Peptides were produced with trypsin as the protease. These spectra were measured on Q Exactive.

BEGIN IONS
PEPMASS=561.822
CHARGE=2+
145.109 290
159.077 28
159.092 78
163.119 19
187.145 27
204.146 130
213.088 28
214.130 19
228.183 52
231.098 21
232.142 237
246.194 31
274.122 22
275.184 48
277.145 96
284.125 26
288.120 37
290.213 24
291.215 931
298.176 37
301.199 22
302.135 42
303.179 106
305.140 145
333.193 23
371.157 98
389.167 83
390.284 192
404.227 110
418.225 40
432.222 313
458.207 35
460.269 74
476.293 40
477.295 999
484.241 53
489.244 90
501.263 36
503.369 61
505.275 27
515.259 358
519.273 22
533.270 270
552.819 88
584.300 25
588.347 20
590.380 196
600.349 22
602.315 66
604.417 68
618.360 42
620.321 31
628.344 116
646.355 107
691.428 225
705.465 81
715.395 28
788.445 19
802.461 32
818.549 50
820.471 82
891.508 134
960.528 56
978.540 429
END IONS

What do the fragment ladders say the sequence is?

The precursor, m/z 561.822 with charge state 2+, has neutral mass 1121.629 Da.

Series: y; read from: C-terminus; start: water plus a proton (19.018):
y1 291.215: +272.197 = K(+144.10)
y2 477.295: +186.080 = W
y3 590.380: +113.085 = L/I
y4 691.428: +101.048 = T
y5 820.471: +129.043 = E
y6 891.508: +71.037 = A
From the final y ion to the full peptide (MH+): 231.13 = S with the terminal +144.10

From the N-terminus, the b series, with one proton (1.007) as its origin:
b1 232.142: +231.135 = S with the terminal +144.10
b2 303.179: +71.037 = A
b3 432.222: +129.043 = E
b4 533.270: +101.048 = T
b5 646.355: +113.085 = L/I
The gap from the last b ion to the whole peptide (MH+, less water) is 458.27, which corresponds to a gap that may be K(+144.10) + W (this step gives no order)

The match is [+144.1021]-SAETIWK[+144.1021] (calculated mass 1121.632 Da). The ladders do not distinguish L from I.

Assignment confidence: confident
Matched peaks: 145.11 (cleaved tag), 159.09 (Imm-W), 204.15 (a1), 213.09 (internal ET-H2O), 231.10 (internal ET), 232.14 (b1), 275.18 (a2), 284.13 (internal AET-H2O), 291.22 (y1), 302.14 (internal AET), 303.18 (b2), 404.23 (a3), 432.22 (b3), 460.27 (y2-NH3), 477.30 (y2), 505.28 (a4), 515.26 (b4-H2O), 533.27 (b4), 552.82 (prec-H2O++), 590.38 (y3), 618.36 (a5), 628.34 (b5-H2O), 646.36 (b5), 691.43 (y4), 802.46 (y5-H2O), 820.47 (y5), 891.51 (y6)